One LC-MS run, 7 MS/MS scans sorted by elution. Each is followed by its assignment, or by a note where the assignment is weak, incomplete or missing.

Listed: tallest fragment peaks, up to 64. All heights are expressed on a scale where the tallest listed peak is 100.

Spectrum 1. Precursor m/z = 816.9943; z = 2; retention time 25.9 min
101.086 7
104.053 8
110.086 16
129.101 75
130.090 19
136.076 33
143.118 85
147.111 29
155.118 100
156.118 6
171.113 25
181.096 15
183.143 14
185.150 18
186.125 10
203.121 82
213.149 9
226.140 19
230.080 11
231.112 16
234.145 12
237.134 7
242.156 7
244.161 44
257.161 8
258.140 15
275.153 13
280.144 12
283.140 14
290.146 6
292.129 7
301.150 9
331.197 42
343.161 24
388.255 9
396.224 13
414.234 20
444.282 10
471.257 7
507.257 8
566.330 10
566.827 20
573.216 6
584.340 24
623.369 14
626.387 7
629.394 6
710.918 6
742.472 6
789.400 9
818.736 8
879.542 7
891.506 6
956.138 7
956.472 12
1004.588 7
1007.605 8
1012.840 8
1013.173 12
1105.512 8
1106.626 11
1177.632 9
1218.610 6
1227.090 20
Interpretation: VIEK[Carbamidomethyl]VQHIQLLQK
Confidence: doubtful
Alternatives: none
Matched peaks:
101.086 7 ?
104.053 8 ?
110.086 16 ?
129.101 75 y1-H2O
130.090 19 ?
136.076 33 ?
143.118 85 ?
147.111 29 y1
155.118 100 ?
156.118 6 ?
171.113 25 ?
181.096 15 ?
183.143 14 ?
185.150 18 ?
186.125 10 ?
203.121 82 ?
213.149 9 ?
226.140 19 ?
230.080 11 ?
231.112 16 ?
234.145 12 ?
237.134 7 ?
242.156 7 ?
244.161 44 ?
257.161 8 y2-H2O
258.140 15 ?
275.153 13 ?
280.144 12 ?
283.140 14 ?
290.146 6 ?
292.129 7 ?
301.150 9 ?
331.197 42 ?
343.161 24 ?
388.255 9 y3
396.224 13 ?
414.234 20 ?
444.282 10 ?
471.257 7 ?
507.257 8 ?
566.330 10 ?
566.827 20 b9^2
573.216 6 ?
584.340 24 ?
623.369 14 b10^2
626.387 7 b5
629.394 6 y5
710.918 6 y11^2
742.472 6 ?
789.400 9 ?
818.736 8 ?
879.542 7 y7
891.506 6 b7
956.138 7 ?
956.472 12 ?
1004.588 7 b8
1007.605 8 y8
1012.840 8 ?
1013.173 12 ?
1105.512 8 ?
1106.626 11 ?
1177.632 9 ?
1218.610 6 ?
1227.090 20 ?

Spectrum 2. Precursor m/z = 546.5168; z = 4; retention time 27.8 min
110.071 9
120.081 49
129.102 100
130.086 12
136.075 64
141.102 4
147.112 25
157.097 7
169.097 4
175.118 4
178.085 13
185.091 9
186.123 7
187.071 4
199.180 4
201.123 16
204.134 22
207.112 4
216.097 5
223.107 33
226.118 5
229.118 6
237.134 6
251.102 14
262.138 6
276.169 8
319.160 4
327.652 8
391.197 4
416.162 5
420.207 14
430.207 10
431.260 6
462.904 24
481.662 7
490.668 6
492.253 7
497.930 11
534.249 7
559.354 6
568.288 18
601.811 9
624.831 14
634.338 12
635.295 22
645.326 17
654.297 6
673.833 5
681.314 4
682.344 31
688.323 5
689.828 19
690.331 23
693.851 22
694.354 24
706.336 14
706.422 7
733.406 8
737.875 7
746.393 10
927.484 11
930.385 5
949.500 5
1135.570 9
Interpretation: KWDPYK[Carbamidomethyl]QGFGNVATNTDGK
Confidence: leaning
Alternatives: none
Matched peaks:
110.071 9 ?
120.081 49 imm. F
129.102 100 y1-H2O
130.086 12 y1-NH3
136.075 64 imm. Y
141.102 4 ?
147.112 25 y1
157.097 7 ?
169.097 4 ?
175.118 4 ?
178.085 13 ?
185.091 9 ?
186.123 7 y2-H2O
187.071 4 ?
199.180 4 ?
201.123 16 ?
204.134 22 y2
207.112 4 ?
216.097 5 ?
223.107 33 ?
226.118 5 ?
229.118 6 ?
237.134 6 ?
251.102 14 ?
262.138 6 ?
276.169 8 ?
319.160 4 y3
327.652 8 ?
391.197 4 ?
416.162 5 ?
420.207 14 y4
430.207 10 b3
431.260 6 ?
462.904 24 ?
481.662 7 ?
490.668 6 ?
492.253 7 ?
497.930 11 ?
534.249 7 y5
559.354 6 ?
568.288 18 ?
601.811 9 ?
624.831 14 ?
634.338 12 ?
635.295 22 y6
645.326 17 ?
654.297 6 ?
673.833 5 ?
681.314 4 b11-NH3^2
682.344 31 ?
688.323 5 y7-H2O
689.828 19 b11^2
690.331 23 b11^2 isotope
693.851 22 ?
694.354 24 ?
706.336 14 y7
706.422 7 ?
733.406 8 ?
737.875 7 ?
746.393 10 ?
927.484 11 ?
930.385 5 ?
949.500 5 ?
1135.570 9 ?

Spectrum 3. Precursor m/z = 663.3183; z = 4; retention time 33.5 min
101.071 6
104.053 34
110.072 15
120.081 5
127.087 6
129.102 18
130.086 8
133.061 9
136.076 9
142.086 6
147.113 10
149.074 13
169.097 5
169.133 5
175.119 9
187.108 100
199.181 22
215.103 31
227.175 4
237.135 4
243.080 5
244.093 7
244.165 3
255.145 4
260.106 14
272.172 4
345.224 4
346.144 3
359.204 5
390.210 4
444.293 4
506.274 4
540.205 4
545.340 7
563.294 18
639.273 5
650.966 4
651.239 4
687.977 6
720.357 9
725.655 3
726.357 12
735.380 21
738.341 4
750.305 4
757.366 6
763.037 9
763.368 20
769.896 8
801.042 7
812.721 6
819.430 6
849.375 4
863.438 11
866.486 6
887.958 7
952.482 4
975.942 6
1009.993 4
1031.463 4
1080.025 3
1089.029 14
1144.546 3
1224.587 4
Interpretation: DVMQGTDEHVVC[Carbamidomethyl]KVQHPN[Deamidated]GNKEK
Confidence: tentative
Alternatives: DVMQGTDEHVVC[Carbamidomethyl]KVQHPNGN[Deamidated]KEK - doubtful; DVMQGTDEHVVC[Carbamidomethyl]KVQ[Deamidated]HPNGNKEK - doubtful
The peaks do not settle the modification site.
Matched peaks for the leading candidate:
101.071 6 imm. Q
104.053 34 imm. M
110.072 15 imm. H
120.081 5 ?
127.087 6 ?
129.102 18 y1-H2O
130.086 8 y1-NH3
133.061 9 ?
136.076 9 ?
142.086 6 ?
147.113 10 y1
149.074 13 ?
169.097 5 ?
169.133 5 ?
175.119 9 ?
187.108 100 a2
199.181 22 ?
215.103 31 b2
227.175 4 ?
237.135 4 int(HV)
243.080 5 ?
244.093 7 ?
244.165 3 ?
255.145 4 ?
260.106 14 int(MQ)
272.172 4 ?
345.224 4 ?
346.144 3 b3
359.204 5 ?
390.210 4 ?
444.293 4 ?
506.274 4 ?
540.205 4 ?
545.340 7 ?
563.294 18 ?
639.273 5 ?
650.966 4 ?
651.239 4 ?
687.977 6 ?
720.357 9 y12^2
725.655 3 ?
726.357 12 y19^3
735.380 21 ?
738.341 4 ?
750.305 4 ?
757.366 6 ?
763.037 9 ?
763.368 20 ?
769.896 8 y13^2
801.042 7 ?
812.721 6 y21^3
819.430 6 y14^2
849.375 4 ?
863.438 11 ?
866.486 6 ?
887.958 7 y15^2
952.482 4 y16^2
975.942 6 ?
1009.993 4 y17^2
1031.463 4 ?
1080.025 3 y19-H2O^2
1089.029 14 y19^2
1144.546 3 y20-NH3^2
1224.587 4 ?

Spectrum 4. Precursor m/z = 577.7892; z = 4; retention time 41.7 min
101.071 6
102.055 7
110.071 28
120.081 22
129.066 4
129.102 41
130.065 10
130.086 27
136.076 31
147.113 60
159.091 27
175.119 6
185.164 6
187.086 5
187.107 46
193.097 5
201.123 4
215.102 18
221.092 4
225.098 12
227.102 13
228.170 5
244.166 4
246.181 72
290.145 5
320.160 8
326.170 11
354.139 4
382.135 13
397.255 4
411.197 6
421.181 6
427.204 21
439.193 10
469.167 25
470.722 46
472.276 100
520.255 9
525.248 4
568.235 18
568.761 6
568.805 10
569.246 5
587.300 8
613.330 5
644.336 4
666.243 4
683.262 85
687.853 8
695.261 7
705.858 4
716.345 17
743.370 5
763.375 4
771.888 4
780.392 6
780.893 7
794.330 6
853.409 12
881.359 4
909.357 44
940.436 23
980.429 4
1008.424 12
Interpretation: VGYVSGWGQSDNFK[Carbamidomethyl]LTDHLK
Confidence: doubtful
Alternatives: none
Matched peaks:
101.071 6 imm. Q
102.055 7 ?
110.071 28 imm. H
120.081 22 imm. F
129.066 4 ?
129.102 41 a2
130.065 10 ?
130.086 27 y1-NH3
136.076 31 imm. Y
147.113 60 y1
159.091 27 imm. W
175.119 6 ?
185.164 6 ?
187.086 5 ?
187.107 46 ?
193.097 5 ?
201.123 4 ?
215.102 18 ?
221.092 4 ?
225.098 12 ?
227.102 13 ?
228.170 5 ?
244.166 4 ?
246.181 72 ?
290.145 5 ?
320.160 8 b3
326.170 11 ?
354.139 4 int(TDH)
382.135 13 ?
397.255 4 y3
411.197 6 ?
421.181 6 ?
427.204 21 ?
439.193 10 ?
469.167 25 ?
470.722 46 ?
472.276 100 ?
520.255 9 ?
525.248 4 ?
568.235 18 ?
568.761 6 ?
568.805 10 ?
569.246 5 ?
587.300 8 ?
613.330 5 y5
644.336 4 y10^2
666.243 4 ?
683.262 85 ?
687.853 8 y11^2
695.261 7 ?
705.858 4 ?
716.345 17 ?
743.370 5 y12-NH3^2
763.375 4 ?
771.888 4 ?
780.392 6 y13^2
780.893 7 y13^2 isotope
794.330 6 ?
853.409 12 ?
881.359 4 ?
909.357 44 ?
940.436 23 ?
980.429 4 ?
1008.424 12 ?

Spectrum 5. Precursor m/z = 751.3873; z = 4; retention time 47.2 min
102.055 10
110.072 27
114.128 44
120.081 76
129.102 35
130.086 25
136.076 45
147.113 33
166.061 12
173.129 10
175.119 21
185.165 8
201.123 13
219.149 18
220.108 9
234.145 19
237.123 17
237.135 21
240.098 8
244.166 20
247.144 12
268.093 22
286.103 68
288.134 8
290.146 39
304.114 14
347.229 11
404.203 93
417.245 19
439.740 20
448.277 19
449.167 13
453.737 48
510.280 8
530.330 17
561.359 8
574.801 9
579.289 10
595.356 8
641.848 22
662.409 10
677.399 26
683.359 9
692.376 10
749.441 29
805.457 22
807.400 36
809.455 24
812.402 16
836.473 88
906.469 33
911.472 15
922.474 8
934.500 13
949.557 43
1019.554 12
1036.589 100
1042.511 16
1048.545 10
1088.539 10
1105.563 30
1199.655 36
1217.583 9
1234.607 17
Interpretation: VFALDQK[Carbamidomethyl]MRPSTDTITVMVENSHGLR
Confidence: doubtful
Alternatives: none
Matched peaks:
102.055 10 imm. E
110.072 27 imm. H
114.128 44 ?
120.081 76 imm. F
129.102 35 ?
130.086 25 ?
136.076 45 ?
147.113 33 ?
166.061 12 ?
173.129 10 ?
175.119 21 y1
185.165 8 ?
201.123 13 ?
219.149 18 a2
220.108 9 ?
234.145 19 ?
237.123 17 ?
237.135 21 ?
240.098 8 ?
244.166 20 ?
247.144 12 b2
268.093 22 ?
286.103 68 ?
288.134 8 ?
290.146 39 ?
304.114 14 ?
347.229 11 ?
404.203 93 ?
417.245 19 ?
439.740 20 ?
448.277 19 ?
449.167 13 ?
453.737 48 ?
510.280 8 ?
530.330 17 ?
561.359 8 ?
574.801 9 ?
579.289 10 ?
595.356 8 ?
641.848 22 ?
662.409 10 ?
677.399 26 ?
683.359 9 y6
692.376 10 ?
749.441 29 ?
805.457 22 ?
807.400 36 ?
809.455 24 ?
812.402 16 y7
836.473 88 ?
906.469 33 ?
911.472 15 y8
922.474 8 b16-H2O^2
934.500 13 ?
949.557 43 ?
1019.554 12 ?
1036.589 100 ?
1042.511 16 y9
1048.545 10 ?
1088.539 10 ?
1105.563 30 ?
1199.655 36 ?
1217.583 9 ?
1234.607 17 ?

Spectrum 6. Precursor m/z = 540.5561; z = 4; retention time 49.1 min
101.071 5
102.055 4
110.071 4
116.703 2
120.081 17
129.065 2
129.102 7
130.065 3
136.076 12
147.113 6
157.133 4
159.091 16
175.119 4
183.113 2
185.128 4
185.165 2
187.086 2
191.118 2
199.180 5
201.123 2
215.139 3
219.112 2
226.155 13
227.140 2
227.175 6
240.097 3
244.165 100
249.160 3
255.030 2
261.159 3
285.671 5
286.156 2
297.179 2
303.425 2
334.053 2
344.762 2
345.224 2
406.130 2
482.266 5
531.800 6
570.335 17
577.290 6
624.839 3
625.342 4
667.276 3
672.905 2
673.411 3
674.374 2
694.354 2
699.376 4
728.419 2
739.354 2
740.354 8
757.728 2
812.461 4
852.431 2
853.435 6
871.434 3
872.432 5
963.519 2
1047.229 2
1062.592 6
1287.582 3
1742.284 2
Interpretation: LAK[Carbamidomethyl]HLEVDVWVIEPQGLR
Confidence: tentative
Alternatives: LAKH[Carbamidomethyl]LEVDVWVIEPQGLR - doubtful
The peaks do not settle the modification site.
Matched peaks for the leading candidate:
101.071 5 imm. Q
102.055 4 imm. E
110.071 4 imm. H
116.703 2 ?
120.081 17 ?
129.065 2 ?
129.102 7 ?
130.065 3 ?
136.076 12 ?
147.113 6 ?
157.133 4 a2
159.091 16 imm. W
175.119 4 y1
183.113 2 ?
185.128 4 b2
185.165 2 ?
187.086 2 ?
191.118 2 ?
199.180 5 ?
201.123 2 ?
215.139 3 ?
219.112 2 ?
226.155 13 ?
227.140 2 ?
227.175 6 ?
240.097 3 ?
244.165 100 ?
249.160 3 ?
255.030 2 ?
261.159 3 ?
285.671 5 y5^2
286.156 2 ?
297.179 2 ?
303.425 2 ?
334.053 2 ?
344.762 2 ?
345.224 2 y3
406.130 2 ?
482.266 5 b8^2
531.800 6 b9^2
570.335 17 y5
577.290 6 ?
624.839 3 b10^2
625.342 4 b10^2 isotope
667.276 3 ?
672.905 2 ?
673.411 3 ?
674.374 2 b11^2
694.354 2 ?
699.376 4 y6
728.419 2 ?
739.354 2 ?
740.354 8 ?
757.728 2 ?
812.461 4 y7
852.431 2 ?
853.435 6 ?
871.434 3 ?
872.432 5 ?
963.519 2 b8
1047.229 2 ?
1062.592 6 b9
1287.582 3 ?
1742.284 2 ?

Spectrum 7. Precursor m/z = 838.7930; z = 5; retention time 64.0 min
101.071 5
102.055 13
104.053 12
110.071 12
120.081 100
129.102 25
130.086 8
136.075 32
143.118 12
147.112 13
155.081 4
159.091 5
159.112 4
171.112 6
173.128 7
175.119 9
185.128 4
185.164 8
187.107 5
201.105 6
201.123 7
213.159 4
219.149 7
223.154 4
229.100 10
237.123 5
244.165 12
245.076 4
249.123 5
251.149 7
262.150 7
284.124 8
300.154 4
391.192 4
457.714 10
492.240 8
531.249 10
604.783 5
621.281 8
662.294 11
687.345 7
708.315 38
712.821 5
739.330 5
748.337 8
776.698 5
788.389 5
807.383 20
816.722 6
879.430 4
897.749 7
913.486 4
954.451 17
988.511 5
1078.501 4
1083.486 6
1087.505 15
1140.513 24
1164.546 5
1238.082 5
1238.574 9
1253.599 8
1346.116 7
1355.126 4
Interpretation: HRHPDEAAFFDTASTGK[Carbamidomethyl]TFPGFFSPMLGEFVSETESR
Confidence: leaning
Alternatives: none
Matched peaks:
101.071 5 ?
102.055 13 imm. E
104.053 12 imm. M
110.071 12 imm. H
120.081 100 imm. F
129.102 25 ?
130.086 8 ?
136.075 32 ?
143.118 12 int(LG-CO)
147.112 13 ?
155.081 4 int(PG)
159.091 5 ?
159.112 4 int(VS-CO)
171.112 6 int(LG)
173.128 7 ?
175.119 9 y1
185.128 4 ?
185.164 8 ?
187.107 5 int(VS)
201.105 6 int(PM-CO)
201.123 7 ?
213.159 4 ?
219.149 7 ?
223.154 4 ?
229.100 10 int(PM)
237.123 5 ?
244.165 12 ?
245.076 4 int(DE)
249.123 5 int(TF)
251.149 7 ?
262.150 7 y2
284.124 8 ?
300.154 4 int(LGE)
391.192 4 y3
457.714 10 b8^2
492.240 8 y4
531.249 10 b9^2
604.783 5 b10^2
621.281 8 y5
662.294 11 b11^2
687.345 7 ?
708.315 38 y6
712.821 5 b12^2
739.330 5 b13-H2O^2
748.337 8 b13^2
776.698 5 b21^3
788.389 5 ?
807.383 20 y7
816.722 6 ?
879.430 4 ?
897.749 7 ?
913.486 4 ?
954.451 17 y8
988.511 5 ?
1078.501 4 b19-H2O^2
1083.486 6 y9
1087.505 15 b19^2
1140.513 24 y10
1164.546 5 b21^2
1238.082 5 b22^2
1238.574 9 b22^2 isotope
1253.599 8 y11
1346.116 7 b24-H2O^2
1355.126 4 b24^2

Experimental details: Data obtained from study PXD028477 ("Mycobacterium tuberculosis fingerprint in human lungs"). The study covers Homo sapiens and Mycobacterium tuberculosis H37Rv. Enzymatic digestion was performed using trypsin. Acquisition instrument: Q Exactive HF-X.